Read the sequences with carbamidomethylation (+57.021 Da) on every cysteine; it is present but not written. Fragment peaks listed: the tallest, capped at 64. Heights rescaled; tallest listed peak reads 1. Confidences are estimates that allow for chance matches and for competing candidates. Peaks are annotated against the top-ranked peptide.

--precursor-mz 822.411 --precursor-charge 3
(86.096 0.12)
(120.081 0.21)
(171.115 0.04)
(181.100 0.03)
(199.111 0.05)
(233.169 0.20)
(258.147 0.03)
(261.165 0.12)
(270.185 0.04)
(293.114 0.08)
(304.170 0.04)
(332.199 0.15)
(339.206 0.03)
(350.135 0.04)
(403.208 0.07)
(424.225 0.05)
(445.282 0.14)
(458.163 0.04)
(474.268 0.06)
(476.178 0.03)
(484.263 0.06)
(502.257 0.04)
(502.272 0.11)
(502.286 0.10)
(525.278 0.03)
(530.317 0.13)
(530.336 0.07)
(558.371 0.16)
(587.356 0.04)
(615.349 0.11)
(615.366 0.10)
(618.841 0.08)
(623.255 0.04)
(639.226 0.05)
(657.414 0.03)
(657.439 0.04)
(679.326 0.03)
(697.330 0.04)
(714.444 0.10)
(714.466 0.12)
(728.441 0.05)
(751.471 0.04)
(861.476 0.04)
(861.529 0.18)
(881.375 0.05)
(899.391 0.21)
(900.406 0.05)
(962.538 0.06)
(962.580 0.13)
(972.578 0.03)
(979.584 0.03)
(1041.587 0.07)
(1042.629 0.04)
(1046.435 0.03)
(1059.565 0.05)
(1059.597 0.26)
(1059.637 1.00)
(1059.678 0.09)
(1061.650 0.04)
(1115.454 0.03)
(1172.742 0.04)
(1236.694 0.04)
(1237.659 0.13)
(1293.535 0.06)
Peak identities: 332.199 y3+ +GQK, 445.282 y4+ +I, 558.371 y5+ +I, 657.439 y6+ +V, 714.444 y7+ +G, 861.529 y8+ +F, 962.580 y9+ +T, 1059.637 y10+ +P, 530.317 y10++, 1172.742 y11+ +L, 261.165 b2+ +FI, 424.225 b3+ +Y, 697.330 b6+ +EGS, 899.391 b8+ +SD, 1046.435 b9+ +F, 1293.535 b11+ +SC, 258.147 y2-NH3+, 679.326 b6-H2O+, 881.375 b8-H2O+, 233.169 a2+, 171.115 IG internal, 181.100 PT-H2O internal, 199.111 PT internal, 270.185 GVI internal, 304.170 FGV internal, 502.272 PTFGV internal, 86.096 L/I immonium, 120.081 F immonium
Top hit: FIYEGSSDFSCLPTFGVIIGQK [0.99]
Elemental formula: C114H169N25O34S | Bond coverage: 14 of 21 | From protein: Peroxisomal multifunctional enzyme type 2 (HSD17B4, P51659) | Position in protein: 363-384 | Protein's organism: Homo sapiens | Observed mass: 2464.211 Da

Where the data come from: organism=Homo sapiens. Peptides were produced with trypsin as the protease. Instrument = TripleTOF 5600.